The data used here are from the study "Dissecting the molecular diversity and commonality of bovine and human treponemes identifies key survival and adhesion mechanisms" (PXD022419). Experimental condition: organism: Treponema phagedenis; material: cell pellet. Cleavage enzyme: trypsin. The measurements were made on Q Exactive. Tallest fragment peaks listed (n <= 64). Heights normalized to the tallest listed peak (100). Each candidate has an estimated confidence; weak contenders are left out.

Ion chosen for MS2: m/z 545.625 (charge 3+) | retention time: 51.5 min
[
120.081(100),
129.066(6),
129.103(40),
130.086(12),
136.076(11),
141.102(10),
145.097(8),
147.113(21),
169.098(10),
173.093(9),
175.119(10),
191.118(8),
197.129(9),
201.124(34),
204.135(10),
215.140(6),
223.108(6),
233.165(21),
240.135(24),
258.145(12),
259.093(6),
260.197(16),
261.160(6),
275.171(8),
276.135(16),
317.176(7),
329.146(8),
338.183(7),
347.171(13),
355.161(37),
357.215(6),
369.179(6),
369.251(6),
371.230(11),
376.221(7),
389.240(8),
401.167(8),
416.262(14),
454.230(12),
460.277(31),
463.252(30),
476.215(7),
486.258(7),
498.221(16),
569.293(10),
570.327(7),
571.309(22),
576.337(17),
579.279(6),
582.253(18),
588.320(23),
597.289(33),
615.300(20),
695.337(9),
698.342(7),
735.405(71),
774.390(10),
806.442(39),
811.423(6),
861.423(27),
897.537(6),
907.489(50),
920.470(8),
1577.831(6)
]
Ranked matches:
  EKEEVITAFQAELK 0.99
Modifications: none
Molecular formula: C73H119N17O25
Calculated mass: 1633.8563 Da
Cleavages seen: 9 of 13
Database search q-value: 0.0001
From protein: Protein translocase subunit SecA (secA, A0AAE6M922)
Residues the ladder does not order: E1-K2, E3-V5, F9-Q10
Assigned peaks: 120.081 is Imm-F, 735.405 is y6, 907.489 is y8, 129.103 is y1-H2O, 806.442 is y7, 597.289 is b5-H2O, 460.277 is y4, 240.135 is b2-H2O, 571.309 is y5-NH3, 147.113 is y1, 615.300 is b5, 498.221 is b4-H2O, 260.197 is y2, 276.135 is FQ internal, 347.171 is AFQ internal, 130.086 is y1-NH3, 258.145 is b2, 371.230 is y3-H2O, 197.129 is IT-H2O internal, 173.093 is TA internal, 145.097 is TA-CO internal, 329.146 is QAE internal, 389.240 is y3, 570.327 is y5-H2O, 476.215 is FQAE internal, 486.258 is KEEV internal, 259.093 is EE internal, 369.179 is b3-H2O, 215.140 is IT internal, 811.423 is b7-H2O